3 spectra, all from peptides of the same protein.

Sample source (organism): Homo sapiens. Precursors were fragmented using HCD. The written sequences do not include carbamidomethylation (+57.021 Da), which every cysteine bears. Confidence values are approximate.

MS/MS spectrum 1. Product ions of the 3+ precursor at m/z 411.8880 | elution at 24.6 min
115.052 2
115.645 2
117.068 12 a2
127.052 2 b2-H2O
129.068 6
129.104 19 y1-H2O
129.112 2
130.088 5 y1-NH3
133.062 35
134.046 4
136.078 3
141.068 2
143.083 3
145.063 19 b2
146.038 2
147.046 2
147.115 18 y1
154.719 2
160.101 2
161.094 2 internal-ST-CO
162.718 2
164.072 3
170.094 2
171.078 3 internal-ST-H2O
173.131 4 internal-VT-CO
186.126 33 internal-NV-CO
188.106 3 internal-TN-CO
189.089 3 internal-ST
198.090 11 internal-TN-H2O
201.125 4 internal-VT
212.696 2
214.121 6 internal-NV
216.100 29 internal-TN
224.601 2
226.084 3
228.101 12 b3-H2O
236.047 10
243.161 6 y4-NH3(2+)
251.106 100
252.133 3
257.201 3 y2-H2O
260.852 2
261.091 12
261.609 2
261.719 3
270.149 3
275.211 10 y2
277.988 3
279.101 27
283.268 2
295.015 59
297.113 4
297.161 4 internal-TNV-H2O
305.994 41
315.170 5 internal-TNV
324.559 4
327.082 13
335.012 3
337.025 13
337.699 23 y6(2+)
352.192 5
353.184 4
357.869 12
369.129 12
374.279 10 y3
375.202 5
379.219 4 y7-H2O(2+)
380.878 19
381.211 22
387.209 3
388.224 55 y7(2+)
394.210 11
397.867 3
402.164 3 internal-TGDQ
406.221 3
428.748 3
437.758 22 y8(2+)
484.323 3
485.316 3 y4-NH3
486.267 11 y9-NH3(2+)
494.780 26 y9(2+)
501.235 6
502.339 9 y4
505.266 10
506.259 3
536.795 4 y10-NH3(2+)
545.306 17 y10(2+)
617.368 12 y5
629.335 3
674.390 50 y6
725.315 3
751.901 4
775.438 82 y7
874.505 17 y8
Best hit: GSTNVTGDQVKK - firm

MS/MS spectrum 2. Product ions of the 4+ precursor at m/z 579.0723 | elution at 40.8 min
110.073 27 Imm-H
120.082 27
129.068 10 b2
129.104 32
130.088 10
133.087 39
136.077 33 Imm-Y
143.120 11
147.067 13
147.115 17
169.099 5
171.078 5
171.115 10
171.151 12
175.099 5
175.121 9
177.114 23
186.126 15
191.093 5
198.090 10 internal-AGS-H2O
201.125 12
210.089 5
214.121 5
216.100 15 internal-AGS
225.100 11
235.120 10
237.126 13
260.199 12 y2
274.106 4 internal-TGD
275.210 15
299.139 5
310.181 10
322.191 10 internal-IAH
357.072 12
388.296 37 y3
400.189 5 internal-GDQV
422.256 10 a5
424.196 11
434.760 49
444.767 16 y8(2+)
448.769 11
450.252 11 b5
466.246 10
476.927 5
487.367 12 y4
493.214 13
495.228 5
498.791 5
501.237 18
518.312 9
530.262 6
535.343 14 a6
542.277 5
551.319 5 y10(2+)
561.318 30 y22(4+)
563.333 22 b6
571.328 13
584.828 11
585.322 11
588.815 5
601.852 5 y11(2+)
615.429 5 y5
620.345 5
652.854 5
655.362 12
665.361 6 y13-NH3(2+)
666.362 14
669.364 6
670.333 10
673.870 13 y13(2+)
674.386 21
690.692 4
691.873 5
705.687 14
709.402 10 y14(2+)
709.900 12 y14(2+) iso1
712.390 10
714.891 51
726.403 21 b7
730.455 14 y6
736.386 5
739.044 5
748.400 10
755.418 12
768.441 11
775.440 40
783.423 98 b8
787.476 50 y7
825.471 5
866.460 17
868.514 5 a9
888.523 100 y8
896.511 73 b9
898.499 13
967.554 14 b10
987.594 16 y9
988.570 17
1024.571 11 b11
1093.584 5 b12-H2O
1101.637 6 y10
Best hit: AGIAHLYGIAGSTNVTGDQVKKL - firm

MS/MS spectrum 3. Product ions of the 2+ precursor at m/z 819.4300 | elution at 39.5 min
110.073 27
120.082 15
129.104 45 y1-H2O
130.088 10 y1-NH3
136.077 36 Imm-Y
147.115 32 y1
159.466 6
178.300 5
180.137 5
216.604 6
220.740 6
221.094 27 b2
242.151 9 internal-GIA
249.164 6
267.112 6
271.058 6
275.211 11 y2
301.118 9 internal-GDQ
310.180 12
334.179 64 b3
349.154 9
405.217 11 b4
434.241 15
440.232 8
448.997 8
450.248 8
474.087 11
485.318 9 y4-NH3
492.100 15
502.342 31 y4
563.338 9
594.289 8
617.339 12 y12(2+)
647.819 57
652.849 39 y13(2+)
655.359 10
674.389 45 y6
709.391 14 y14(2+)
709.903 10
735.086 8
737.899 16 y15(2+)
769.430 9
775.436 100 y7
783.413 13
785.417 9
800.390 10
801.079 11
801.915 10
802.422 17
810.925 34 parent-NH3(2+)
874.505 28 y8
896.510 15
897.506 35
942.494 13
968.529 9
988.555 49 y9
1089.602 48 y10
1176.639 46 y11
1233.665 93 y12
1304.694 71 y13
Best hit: YGIAGSTNVTGDQVKK - firm

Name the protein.
Fructose-1,6-bisphosphatase 1 (FBP1, P09467).

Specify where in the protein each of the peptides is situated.
AGIAHLYGIAGSTNVTGDQVKKL (52-74), YGIAGSTNVTGDQVKK (58-73), GSTNVTGDQVKK (62-73).

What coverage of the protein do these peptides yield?
7% coverage, from 23 of 338 residues.